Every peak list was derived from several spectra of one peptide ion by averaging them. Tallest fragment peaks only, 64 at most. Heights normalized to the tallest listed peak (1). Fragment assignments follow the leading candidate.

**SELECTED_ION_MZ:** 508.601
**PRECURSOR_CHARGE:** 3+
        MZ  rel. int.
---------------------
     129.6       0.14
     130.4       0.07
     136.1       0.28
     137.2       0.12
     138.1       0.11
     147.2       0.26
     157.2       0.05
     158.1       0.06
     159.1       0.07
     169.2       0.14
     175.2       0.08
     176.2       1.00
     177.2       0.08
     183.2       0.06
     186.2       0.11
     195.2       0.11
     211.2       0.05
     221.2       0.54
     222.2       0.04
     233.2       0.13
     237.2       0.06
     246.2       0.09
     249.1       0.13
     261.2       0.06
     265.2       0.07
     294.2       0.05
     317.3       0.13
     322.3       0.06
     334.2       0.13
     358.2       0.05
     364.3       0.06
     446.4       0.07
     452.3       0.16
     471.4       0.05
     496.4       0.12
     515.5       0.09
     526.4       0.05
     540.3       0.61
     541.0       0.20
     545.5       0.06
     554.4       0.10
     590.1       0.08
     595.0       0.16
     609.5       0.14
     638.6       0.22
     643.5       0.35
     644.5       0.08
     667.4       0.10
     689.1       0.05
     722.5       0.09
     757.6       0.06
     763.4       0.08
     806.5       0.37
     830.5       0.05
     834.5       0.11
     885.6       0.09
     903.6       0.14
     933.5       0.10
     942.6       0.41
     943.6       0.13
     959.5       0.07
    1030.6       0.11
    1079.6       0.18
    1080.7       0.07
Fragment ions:
y1 +K: 147.2
y2 +V: 246.2
y3 +A: 317.3
y3^2: 159.1
y4 +E: 446.4
y5 +Y: 609.5
y6 +L: 722.5
y7 +Y: 885.6
y8 +G: 942.6
y9 +H: 1079.6
y10^2 +V: 590.1
y11^2 +P: 638.6
y12^2 +T: 689.1
b2 +FT: 249.1
a2: 221.2
a5: 554.4
Y immonium: 136.1
y8+i: 943.6
y9+i: 1080.7
What it could be:
#1 FTPVHGYLYEAVK 99%
Calculated mass: 1522.7820 Da; Bonds covered: 12 of 12

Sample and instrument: Sampled organism(s): Zea mays. Fragmentation type: HCD. MS2 resolution: low (0.5 m/z tolerance).